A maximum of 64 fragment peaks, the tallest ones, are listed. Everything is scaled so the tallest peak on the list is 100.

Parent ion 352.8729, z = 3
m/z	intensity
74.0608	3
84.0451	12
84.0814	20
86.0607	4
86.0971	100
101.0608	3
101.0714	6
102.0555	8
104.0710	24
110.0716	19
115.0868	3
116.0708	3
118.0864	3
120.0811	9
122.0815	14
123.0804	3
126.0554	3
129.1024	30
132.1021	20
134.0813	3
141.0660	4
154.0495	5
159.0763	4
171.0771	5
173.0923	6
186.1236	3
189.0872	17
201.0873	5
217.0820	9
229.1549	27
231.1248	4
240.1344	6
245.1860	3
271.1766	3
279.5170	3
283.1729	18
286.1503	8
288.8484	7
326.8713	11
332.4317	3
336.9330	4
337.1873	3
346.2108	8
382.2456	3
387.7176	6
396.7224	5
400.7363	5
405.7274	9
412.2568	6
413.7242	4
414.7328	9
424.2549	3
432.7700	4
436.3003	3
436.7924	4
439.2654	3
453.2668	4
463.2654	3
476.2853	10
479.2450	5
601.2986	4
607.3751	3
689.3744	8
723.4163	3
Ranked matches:
- SEQKQKVPL: 0.95
Modified residues: none
Mass error: -0.6 ppm
Cleavages seen: 4 of 8
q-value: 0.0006
From protein: ATPase MORC2 (MORC2, Q9Y6X9)
Taxon: Homo sapiens
Observed mass: 1055.597 Da
Stretches of unproven order: S1-E2, Q3-Q5, K6-V7
Assignments:
84.0451 immonium E-H2O
84.0814 immonium K-NH3
86.0971 immonium L/I
101.0714 immonium Q
102.0555 immonium E
132.1021 y1
189.0872 a2
217.0820 b2
229.1549 y2
405.7274 b7-H2O++
412.2568 y7-NH3++
414.7328 b7++
476.2853 y8-H2O++
601.2986 b5

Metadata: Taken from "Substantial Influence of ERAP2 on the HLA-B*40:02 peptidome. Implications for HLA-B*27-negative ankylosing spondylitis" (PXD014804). The sample analysed here came from Homo sapiens. Conditions of this sample: strain: HMy2.C1R transfected with HLA-B*40:02; material: B lymphoblastoid cells; extract: HLA class I-bound peptides (W6/32 immunoaffinity, acid elution). Take into account that no protease digestion was applied to these peptides. MS2 spectra: HCD, acquired on Q Exactive.